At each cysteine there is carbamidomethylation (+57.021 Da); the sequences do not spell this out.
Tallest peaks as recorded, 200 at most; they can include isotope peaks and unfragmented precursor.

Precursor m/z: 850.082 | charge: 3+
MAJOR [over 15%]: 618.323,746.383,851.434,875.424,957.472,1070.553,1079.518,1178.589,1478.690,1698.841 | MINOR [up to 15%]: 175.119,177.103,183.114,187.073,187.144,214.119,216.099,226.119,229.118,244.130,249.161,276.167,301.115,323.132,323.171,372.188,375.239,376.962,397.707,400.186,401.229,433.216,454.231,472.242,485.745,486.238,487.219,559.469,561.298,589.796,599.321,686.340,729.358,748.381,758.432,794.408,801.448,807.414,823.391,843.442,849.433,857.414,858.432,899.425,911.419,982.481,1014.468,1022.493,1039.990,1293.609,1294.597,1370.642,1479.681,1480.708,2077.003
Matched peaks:
y1: 175.12
int(AD): 187.07
int(PQ): 226.12
b2: 229.12
y4-NH3++: 244.13
y2: 276.17
int(GGAD): 301.12
int(PPQ): 323.17
y3: 375.24
b7++: 397.71
b4-H2O: 454.23
b4: 472.24
int(PPQY): 486.24
y5: 561.30
y11++: 589.80
int(PPQYI): 599.32
y6: 618.32
y7-NH3: 729.36
y7: 746.38
b7: 794.41
y8-H2O: 857.41
y8: 875.42
b8: 957.47
b20-NH3++: 1014.47
y9: 1022.49
b9: 1070.55
y10: 1079.52
y11: 1178.59
y12: 1293.61
y15: 1478.69
y20: 2077.00
Best candidate: LDKDPPQYIGGADVGFEQGGEVTR
Certainty: 0.99
Alternatives: none
Elemental formula: C111H170N30O39 | Theoretical neutral mass: 2547.2241 Da | Share of listed intensity explained: 71% | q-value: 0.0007

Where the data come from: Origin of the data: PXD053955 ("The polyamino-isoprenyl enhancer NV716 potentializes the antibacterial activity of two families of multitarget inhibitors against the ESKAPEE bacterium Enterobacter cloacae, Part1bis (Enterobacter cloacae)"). Material from Enterobacter cloacae was analysed. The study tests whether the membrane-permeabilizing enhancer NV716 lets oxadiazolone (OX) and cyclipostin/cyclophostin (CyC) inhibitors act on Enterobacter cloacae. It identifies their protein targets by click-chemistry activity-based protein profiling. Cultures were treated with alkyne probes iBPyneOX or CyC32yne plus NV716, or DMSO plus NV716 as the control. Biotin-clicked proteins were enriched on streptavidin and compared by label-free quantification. Sample conditions: strain: ATCC 23355; material: cell lysate; extract: streptavidin enrichment of click-labelled proteins. For digestion, trypsin was used. Spectrometer: Q Exactive Plus. Fragment peaks have been charge-reduced to 1+ wherever their charge could be determined.